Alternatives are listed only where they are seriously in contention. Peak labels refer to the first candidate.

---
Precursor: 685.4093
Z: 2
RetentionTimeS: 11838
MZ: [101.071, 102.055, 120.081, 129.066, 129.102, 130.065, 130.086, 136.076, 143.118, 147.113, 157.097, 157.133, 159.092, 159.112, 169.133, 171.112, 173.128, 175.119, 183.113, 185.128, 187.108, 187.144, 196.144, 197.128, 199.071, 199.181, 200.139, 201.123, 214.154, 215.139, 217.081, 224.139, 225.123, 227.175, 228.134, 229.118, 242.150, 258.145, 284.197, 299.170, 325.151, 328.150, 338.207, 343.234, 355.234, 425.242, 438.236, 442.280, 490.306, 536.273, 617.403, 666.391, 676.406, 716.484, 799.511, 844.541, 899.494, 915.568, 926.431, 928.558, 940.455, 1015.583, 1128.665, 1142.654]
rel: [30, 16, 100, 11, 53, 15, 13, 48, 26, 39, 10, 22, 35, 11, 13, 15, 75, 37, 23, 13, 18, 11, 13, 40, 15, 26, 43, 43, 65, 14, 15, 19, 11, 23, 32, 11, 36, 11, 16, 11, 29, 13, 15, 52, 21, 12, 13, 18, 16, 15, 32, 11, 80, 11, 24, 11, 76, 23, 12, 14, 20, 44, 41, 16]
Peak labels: F immonium at 120.081, precursor-H2O²⁺ at 676.406, a2 at 214.154, y1-H2O at 129.102, y3 at 343.234, y9 at 1015.583, y10 at 1128.665, y1 at 147.113, b2 at 242.150, a1 at 101.071, y7 at 799.511, b3 at 355.234, b2-H2O at 224.139, E immonium at 102.055, y4 at 490.306, b3-NH3 at 338.207, y8 at 928.558, y1-NH3 at 130.086, b4-NH3 at 425.242, b2-NH3 at 225.123, b6-H2O at 666.391
Suggested sequence: QLLSELPVFPVK - 99%
Formula: C66H108N14O17; Mass error: +1.7 ppm; Matched intensity: 42%; Cleavages seen: 7 of 11; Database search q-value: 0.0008; Stretches of unproven order: Q1-L2, L6-V8, P10-V11

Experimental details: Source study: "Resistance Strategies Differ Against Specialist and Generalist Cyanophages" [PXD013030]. Conditions of this sample: organism: Synechococcus; treatment: cyanophage infection. The proteins were cleaved with trypsin. Instrument: Q Exactive, HCD.